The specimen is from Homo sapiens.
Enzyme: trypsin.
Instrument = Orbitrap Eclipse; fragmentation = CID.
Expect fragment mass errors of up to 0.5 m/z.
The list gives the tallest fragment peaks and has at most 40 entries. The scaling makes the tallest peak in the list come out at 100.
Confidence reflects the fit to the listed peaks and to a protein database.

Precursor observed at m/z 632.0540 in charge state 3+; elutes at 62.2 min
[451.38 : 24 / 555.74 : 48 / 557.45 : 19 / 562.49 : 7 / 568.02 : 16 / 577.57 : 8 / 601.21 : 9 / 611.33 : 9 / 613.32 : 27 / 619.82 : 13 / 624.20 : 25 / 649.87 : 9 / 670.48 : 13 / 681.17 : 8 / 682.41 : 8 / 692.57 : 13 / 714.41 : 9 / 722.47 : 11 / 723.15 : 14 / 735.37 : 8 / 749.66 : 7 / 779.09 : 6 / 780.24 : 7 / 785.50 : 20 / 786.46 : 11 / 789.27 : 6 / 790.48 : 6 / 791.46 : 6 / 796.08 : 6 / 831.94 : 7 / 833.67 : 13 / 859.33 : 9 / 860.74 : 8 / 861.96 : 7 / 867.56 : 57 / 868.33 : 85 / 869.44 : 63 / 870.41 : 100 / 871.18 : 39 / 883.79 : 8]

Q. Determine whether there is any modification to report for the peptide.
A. Yes, it carries a TMTpro tag on the N-terminus, a TMTpro tag on K7 and a TMTpro tag on K8.

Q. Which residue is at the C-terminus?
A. Lysine, symbol K.

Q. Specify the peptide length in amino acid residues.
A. Number of residues: 8.

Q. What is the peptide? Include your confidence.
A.
- (tmtpro)-YSDDLLK(tmtpro)K(tmtpro)	very strong

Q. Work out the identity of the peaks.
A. 451.38 (y1); 883.79 (y2); 555.74 (y4^2); 613.32 (y5^2); 785.50 (b4); 722.47 (b7^2); 670.48 (b3 or y6^2); 786.46 (b4 iso1)

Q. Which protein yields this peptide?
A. Queuosine 5'-phosphate N-glycosylase/hydrolase (QNG1, Q5T6V5), residues 254 to 261.

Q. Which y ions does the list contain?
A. y1, y2, y4 and y5.

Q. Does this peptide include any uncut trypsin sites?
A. The peptide has 1, after K7.

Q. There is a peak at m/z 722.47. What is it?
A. Ion b7^2 is the peak at m/z 722.47: the first 7 residues (YSDDLLK), charge 2+.